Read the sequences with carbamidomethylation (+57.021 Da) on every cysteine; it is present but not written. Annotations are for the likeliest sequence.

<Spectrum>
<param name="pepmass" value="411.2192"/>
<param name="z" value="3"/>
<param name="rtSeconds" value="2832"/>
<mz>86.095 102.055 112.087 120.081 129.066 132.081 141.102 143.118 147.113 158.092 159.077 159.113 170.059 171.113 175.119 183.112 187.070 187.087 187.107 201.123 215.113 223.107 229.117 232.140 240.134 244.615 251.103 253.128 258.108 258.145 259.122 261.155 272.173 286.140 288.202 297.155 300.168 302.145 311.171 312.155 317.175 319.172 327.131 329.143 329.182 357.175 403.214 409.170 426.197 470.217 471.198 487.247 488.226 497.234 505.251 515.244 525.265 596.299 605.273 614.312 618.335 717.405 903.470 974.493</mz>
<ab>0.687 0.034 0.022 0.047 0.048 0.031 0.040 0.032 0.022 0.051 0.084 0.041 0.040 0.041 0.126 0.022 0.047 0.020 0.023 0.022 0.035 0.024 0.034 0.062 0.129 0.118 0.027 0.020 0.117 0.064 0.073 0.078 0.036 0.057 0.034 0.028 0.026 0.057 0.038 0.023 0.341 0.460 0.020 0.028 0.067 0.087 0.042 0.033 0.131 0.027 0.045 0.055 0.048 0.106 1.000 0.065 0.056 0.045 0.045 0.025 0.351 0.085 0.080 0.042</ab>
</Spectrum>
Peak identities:
  175.12 y1 +R
  232.14 y2 +G
  319.17 y3 +S
  505.25 y4 +W
  253.13 y4^2+
  618.34 y5 +L
  717.41 y6 +V
  903.47 y8 +GE
  974.49 y9 +A
  159.08 b2 +AS
  258.15 b3 +V
  329.18 b4 +A
  515.24 b6 +GE
  614.31 b7 +V
  158.09 y1-17
  215.11 y2-17
  302.15 y3-17
  487.25 y4-18
  488.23 y4-17
  244.62 y4-17^2+
  240.13 b3-18
  311.17 b4-18
  497.23 b6-18
  596.30 b7-18
  129.07 internal-AG
  143.12 internal-VA-28
  159.11 internal-SV-28
  171.11 internal-VA
  187.07 internal-GE
  187.11 internal-SV
  201.12 internal-EV-28
  229.12 internal-EV
  258.11 internal-AGE
  272.17 internal-LW-28
  286.14 internal-GEV
  300.17 internal-LW
  357.18 internal-VAGE
  86.10 immonium L/I
  102.06 immonium E
  112.09 immonium R-17
Best candidate: ASVAGEVLWSGR, confident
Mods: none; Formula: C54H86N16O17; Precursor mass error: +0.1 ppm; Explained intensity: 78%; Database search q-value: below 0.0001; Taxon: Sordaria macrospora

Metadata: Sample organism: Sordaria macrospora. Experimental condition: strain: R19027 (wild type); genotype: wild type; genome: PRJNA391581; material: mycelium; time: 7 days; medium: BMM liquid medium; method: trypsin digestion, pH 8. The proteins were cleaved with trypsin.